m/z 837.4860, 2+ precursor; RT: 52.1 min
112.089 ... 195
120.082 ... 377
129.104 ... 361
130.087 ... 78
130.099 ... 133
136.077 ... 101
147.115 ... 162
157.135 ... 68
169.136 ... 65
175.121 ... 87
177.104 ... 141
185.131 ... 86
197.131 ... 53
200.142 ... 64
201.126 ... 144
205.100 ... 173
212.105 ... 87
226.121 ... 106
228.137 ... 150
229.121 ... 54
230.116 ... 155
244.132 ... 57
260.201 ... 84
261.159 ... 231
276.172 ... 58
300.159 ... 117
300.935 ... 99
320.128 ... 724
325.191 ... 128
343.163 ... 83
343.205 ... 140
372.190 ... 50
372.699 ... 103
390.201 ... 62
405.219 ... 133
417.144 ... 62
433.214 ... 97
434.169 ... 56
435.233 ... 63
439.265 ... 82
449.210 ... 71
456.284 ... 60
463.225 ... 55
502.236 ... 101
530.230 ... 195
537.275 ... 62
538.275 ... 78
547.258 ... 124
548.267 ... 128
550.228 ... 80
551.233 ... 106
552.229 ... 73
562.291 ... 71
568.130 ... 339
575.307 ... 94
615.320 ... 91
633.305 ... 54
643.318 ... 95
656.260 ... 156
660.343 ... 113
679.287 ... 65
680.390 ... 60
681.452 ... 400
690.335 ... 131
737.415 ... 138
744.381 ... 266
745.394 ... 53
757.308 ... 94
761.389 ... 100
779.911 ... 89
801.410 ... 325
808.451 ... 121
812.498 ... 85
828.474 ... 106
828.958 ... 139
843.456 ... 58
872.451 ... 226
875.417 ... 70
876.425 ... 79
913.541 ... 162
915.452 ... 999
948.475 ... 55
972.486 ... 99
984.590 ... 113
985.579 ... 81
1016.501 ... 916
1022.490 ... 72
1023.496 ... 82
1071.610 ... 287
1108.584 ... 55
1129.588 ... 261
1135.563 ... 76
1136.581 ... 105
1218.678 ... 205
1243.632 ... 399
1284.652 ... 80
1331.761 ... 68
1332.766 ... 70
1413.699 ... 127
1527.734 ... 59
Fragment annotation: 175.121: y1 +R, 681.452: y6, 812.498: y7 +M, 913.541: y8 +T, 1071.610: y10 +SA, 1218.678: y11 +F, 1331.761: y12 +L, 230.116: b2 +QT, 343.205: b3 +L, 456.284: b4 +L, 212.105: b2-18, 325.191: b3-18, 439.265: b4-17, 828.474: prec-18^2, 112.089: immonium R-17, 120.082: immonium F, 1332.766: y12 M+1
Putative peptide: QTLLFSATMPPAIKR, near certain
Elemental formula: C76H128N20O20S
Monoisotopic mass: 1672.9334 Da
Intensity explained: 19%
Observed mass: 1672.957 Da
Residues the ladder does not order: Q1-T2, S6-A7, P10-K14

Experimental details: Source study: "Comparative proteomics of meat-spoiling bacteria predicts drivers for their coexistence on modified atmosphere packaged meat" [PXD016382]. Sample conditions: material: bacterial cells; medium: meat simulation medium; time: exponential growth phase. Protein cleavage by trypsin. Instrument used: Q Exactive HF-X. Fragmentation used: HCD.